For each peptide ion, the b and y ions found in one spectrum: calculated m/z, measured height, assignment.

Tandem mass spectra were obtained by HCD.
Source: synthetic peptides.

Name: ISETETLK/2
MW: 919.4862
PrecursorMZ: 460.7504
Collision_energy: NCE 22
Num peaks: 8
147.113 20 y1
201.123 320 b2
361.245 20 y3
404.208 20 y7²⁺
490.287 20 y4
591.335 130 y5
720.377 529 y6
807.409 999 y7

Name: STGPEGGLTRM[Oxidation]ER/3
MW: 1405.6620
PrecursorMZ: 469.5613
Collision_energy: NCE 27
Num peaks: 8
175.119 10 y1
189.087 120 b2
439.729 30 y7²⁺
468.240 170 y8²⁺
532.761 120 y9²⁺
581.288 250 y10²⁺
609.798 999 y11²⁺
660.322 30 y12²⁺

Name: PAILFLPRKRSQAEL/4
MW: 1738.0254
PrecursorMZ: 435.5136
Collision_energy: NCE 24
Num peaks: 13
132.102 280 y1
169.097 170 b2
282.181 80 b3
395.265 50 b4
469.958 30 b12³⁺
493.637 160 b13³⁺
524.319 10 y13³⁺
536.651 999 b14³⁺
542.334 60 b5
542.815 50 y9²⁺
599.357 20 y10²⁺
672.891 20 y11²⁺
729.433 20 y12²⁺